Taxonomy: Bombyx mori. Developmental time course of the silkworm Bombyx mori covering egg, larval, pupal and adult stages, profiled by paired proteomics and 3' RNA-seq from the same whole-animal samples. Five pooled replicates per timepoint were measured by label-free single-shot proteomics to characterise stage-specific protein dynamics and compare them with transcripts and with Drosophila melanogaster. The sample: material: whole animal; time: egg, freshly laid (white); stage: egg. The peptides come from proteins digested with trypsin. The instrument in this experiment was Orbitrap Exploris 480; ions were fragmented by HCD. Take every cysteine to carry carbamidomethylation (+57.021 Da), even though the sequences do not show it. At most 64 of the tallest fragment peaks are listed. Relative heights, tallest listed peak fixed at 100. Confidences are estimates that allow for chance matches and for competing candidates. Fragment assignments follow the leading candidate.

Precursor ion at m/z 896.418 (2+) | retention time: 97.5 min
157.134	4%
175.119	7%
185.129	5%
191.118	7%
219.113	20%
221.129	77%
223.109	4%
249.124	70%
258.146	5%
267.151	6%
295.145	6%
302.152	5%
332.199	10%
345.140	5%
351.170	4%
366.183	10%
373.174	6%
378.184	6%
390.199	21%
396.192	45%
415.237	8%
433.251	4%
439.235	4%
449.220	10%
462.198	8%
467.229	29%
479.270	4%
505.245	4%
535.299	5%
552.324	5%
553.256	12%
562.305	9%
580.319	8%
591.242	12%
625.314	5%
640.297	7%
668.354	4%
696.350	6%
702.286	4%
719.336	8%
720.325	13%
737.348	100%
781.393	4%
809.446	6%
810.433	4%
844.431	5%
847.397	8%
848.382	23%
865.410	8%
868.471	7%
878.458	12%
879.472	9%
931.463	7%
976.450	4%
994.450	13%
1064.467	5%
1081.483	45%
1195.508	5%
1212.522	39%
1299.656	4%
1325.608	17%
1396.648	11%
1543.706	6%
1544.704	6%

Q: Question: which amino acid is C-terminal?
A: K, that is, lysine.

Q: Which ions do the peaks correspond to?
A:
* 390.199 = y3 +NEK
* 640.297 = y5 +SY
* 737.348 = y6 +P
* 865.410 = y7 +Q
* 994.450 = y8 +E
* 1081.483 = y9 +S
* 1212.522 = y10 +M
* 1325.608 = y11 +L
* 1396.648 = y12 +A
* 1543.706 = y13 +F
* 249.124 = b2 +TF
* 396.192 = b3 +F
* 467.229 = b4 +A
* 580.319 = b5 +L
* 258.146 = y2-H2O
* 373.174 = y3-NH3
* 719.336 = y6-H2O
* 720.325 = y6-NH3
* 847.397 = y7-H2O
* 848.382 = y7-NH3
* 378.184 = b3-H2O
* 449.220 = b4-H2O
* 562.305 = b5-H2O
* 221.129 = a2
* 439.235 = a4
* 157.134 = internal AL-CO
* 185.129 = internal AL
* 191.118 = internal FA-CO
* 219.113 = internal FA
* 267.151 = internal FF-CO
* 295.145 = internal FF
* 332.199 = internal FAL
* 345.140 = internal SEQ
* 366.183 = internal FFA
* 462.198 = internal PSYN
* 479.270 = internal FFAL
* 591.242 = internal PSYNE
* 1544.704 = y13 13C

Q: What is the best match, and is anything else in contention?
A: TFFALMSEQPSYNEK
Reliability: secure, 99%

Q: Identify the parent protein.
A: Egg-specific protein (693022, Q17219), residues 333 to 347.

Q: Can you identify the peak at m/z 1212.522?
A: Assignment for m/z 1212.522: y10, i.e. the last 10 residues (MSEQPSYNEK), charge 1+.